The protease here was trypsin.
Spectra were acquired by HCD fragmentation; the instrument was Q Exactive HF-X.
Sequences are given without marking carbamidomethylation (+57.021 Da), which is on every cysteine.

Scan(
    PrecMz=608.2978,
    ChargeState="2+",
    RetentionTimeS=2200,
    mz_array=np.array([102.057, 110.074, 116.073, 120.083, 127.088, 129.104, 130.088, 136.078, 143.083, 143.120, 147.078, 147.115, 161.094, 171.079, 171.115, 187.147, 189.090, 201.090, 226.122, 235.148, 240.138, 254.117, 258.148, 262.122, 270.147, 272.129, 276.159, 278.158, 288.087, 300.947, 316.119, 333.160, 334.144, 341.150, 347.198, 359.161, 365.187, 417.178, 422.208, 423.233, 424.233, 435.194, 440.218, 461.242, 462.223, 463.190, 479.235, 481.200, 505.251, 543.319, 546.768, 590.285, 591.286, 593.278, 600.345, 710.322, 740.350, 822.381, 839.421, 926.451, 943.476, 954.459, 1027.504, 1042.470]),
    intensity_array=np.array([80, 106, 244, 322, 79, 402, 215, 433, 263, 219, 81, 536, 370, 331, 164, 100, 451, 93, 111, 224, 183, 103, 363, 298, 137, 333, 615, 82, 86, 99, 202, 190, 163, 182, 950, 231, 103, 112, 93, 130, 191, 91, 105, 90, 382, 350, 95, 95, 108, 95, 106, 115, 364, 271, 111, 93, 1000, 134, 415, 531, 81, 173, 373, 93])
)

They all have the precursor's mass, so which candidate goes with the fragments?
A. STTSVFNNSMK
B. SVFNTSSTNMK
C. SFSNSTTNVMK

(A)
Matched ions (b and y): 10 for A, 2 for B and 2 for C.

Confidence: 0.99
Ions assigned:
m/z 120.083: imm. F
m/z 129.104: y1-H2O
m/z 130.088: y1-NH3
m/z 147.115: y1
m/z 161.094: a2
m/z 171.079: b2-H2O
m/z 189.090: b2
m/z 272.129: b3-H2O
m/z 278.158: y2
m/z 359.161: b4-H2O
m/z 365.187: y3
m/z 479.235: y4
m/z 505.251: y9-H2O^2
m/z 593.278: y5
m/z 740.350: y6
m/z 839.421: y7
m/z 926.451: y8
m/z 1027.504: y9